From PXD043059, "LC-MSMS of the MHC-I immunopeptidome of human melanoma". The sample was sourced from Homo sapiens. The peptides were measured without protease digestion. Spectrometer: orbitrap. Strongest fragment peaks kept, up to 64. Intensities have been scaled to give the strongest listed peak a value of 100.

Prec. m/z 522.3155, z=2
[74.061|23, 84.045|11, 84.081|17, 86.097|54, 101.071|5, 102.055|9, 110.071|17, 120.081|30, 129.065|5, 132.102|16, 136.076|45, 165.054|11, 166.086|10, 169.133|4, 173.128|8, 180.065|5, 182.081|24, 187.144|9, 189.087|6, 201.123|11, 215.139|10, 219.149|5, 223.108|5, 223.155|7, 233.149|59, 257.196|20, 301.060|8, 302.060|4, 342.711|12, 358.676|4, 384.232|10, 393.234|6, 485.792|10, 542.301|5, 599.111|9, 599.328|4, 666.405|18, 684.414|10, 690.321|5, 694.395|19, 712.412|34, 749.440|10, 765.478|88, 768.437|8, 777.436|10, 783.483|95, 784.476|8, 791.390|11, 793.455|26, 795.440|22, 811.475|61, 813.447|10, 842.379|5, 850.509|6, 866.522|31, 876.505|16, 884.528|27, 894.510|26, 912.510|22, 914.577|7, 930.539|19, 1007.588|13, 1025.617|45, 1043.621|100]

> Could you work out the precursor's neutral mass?
Take the m/z, subtract 1.00728, multiply what remains by 2, and you get 1042.616 Da.

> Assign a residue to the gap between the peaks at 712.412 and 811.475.
Spacing 99.063 -> valine (V), residue mass 99.068.

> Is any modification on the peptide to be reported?
No.

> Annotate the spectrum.
- 1043.621: parent
- 783.483: a7
- 811.475: b7
- 233.149: y2
- 86.097: L/I immonium
- 712.412: b6
- 884.528: a8
- 793.455: b7-H2O
- 894.510: b8-H2O
- 74.061: T immonium
- 912.510: b8
- 694.395: b6-H2O
- 84.081: K-NH3 immonium
- 132.102: y1
- 84.045: E-H2O immonium
- 684.414: a6
- 215.139: y2-H2O
- 102.055: a1
- 914.577: y8
- 101.071: Q immonium
- 542.301: b4
- 599.328: b5

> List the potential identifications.
EQRKGLVTL [0.99]

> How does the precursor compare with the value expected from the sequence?
The m/z should be 522.3140 in theory, so the error is +2.8 ppm.

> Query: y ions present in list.
y1, y2 and y8.

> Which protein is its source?
Protein phosphatase 1 regulatory subunit 37 (PPP1R37, O75864), residues 302 to 310.

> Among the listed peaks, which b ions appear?
b4, b5, b6, b7 and b8.